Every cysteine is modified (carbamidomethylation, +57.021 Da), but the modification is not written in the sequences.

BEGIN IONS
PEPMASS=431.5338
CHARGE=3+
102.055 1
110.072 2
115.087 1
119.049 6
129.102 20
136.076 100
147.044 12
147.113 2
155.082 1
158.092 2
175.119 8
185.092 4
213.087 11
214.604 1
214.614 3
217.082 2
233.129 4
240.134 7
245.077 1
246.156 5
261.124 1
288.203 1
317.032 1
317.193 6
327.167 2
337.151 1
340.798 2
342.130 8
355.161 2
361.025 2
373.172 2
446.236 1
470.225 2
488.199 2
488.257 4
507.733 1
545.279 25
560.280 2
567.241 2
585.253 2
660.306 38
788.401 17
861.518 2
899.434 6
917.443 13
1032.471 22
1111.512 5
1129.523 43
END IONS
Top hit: YPDEKDGGNAAR
Confidence: 99%
Could also be: nothing close
Monoisotopic mass: 1291.5793 Da | Share of listed intensity explained: 83% | Cleavages seen: 10 of 11 | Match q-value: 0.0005 | Precursor neutral mass: 1291.580 Da | Stretches of unproven order: G8-N9
Assignments:
175.119  y1
246.156  y2
317.193  y3
488.257  y5
545.279  y6
660.306  y7
788.401  y8
917.443  y9
1032.471  y10
1129.523  y11
261.124  b2
158.092  y1-NH3
899.434  y9-H2O
507.733  y10-H2O++
1111.512  y11-H2O
233.129  a2
185.092  int(PD-CO)
213.087  int(PD)
217.082  int(DE-CO)
245.077  int(DE)
342.130  int(PDE)
355.161  int(DEK-H2O)
373.172  int(DEK)
470.225  int(PDEK)
488.199  int(DEKD)
585.253  int(PDEKD)
102.055  immonium E
136.076  immonium Y

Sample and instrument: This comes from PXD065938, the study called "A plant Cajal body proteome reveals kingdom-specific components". Source organism: Nicotiana benthamiana. Sample details: material: leaf; extract: streptavidin-enriched biotinylated proteins; treatment: biotin labelling; method: Q Exactive HF, top7; pooled peak list. Proteins were subjected to digestion with trypsin. The peak lists were processed by MaxQuant, which moves fragments of known charge to their 1+ m/z.